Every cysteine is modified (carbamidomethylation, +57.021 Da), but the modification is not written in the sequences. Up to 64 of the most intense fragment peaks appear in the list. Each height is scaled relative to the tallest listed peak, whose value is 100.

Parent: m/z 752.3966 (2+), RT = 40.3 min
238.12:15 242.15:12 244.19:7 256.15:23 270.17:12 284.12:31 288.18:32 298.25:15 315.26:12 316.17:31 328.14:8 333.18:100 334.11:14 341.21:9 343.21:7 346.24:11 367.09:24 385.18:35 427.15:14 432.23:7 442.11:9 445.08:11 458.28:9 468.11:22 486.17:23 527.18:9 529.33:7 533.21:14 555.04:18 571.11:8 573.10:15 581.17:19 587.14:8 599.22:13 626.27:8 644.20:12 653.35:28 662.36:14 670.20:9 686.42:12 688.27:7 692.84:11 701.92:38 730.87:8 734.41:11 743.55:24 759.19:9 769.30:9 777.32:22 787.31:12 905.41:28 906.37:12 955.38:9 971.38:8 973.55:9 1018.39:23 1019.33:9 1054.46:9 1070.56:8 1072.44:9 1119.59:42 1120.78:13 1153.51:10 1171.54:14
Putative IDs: {"TPWTLKDETVWK": "99%"}
Elemental formula: C71H106N16O20; Error: +1.1 ppm; Matched intensity: 55%; Cleavages seen: 10 of 11; From protein: Immunity protein SdpI (sdpI, O32241); Taxon: Bacillus subtilis; Measured neutral mass: 1502.779 Da
What each peak is: 333.18 [y2] | 1119.59 [y9] | 701.92 [y11(2+)] | 385.18 [b3] | 653.35 [y10(2+)] | 905.41 [y7] | 743.55 [precursor-H2O(2+)] | 367.09 [b3-H2O] | 1018.39 [y8] | 486.17 [b4] | 468.11 [b4-H2O] | 777.32 [y6] | 581.17 [b5-H2O] | 533.21 [y4] | 662.36 [y5] | 1171.54 [b10] | 1120.78 [y9+i] | 599.22 [b5] | 906.37 [y7+i] | 1153.51 [b10-H2O] | 1019.33 [y8+i] | 1054.46 [b9-H2O] | 458.28 [a4] | 1072.44 [b9] | 971.38 [b8] | 432.23 [y3]

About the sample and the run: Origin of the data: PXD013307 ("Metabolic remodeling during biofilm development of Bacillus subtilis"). Origin (species): Bacillus subtilis subsp. subtilis NCIB 3610 = ATCC 6051 = DSM 10. Experimental condition: strain: NCIB 3610; material: pellicle biofilm cells; time: 32 h. The proteins were cleaved with trypsin. Peptides were fragmented with HCD. Low-resolution MS/MS; allow 0.5 m/z on fragment masses.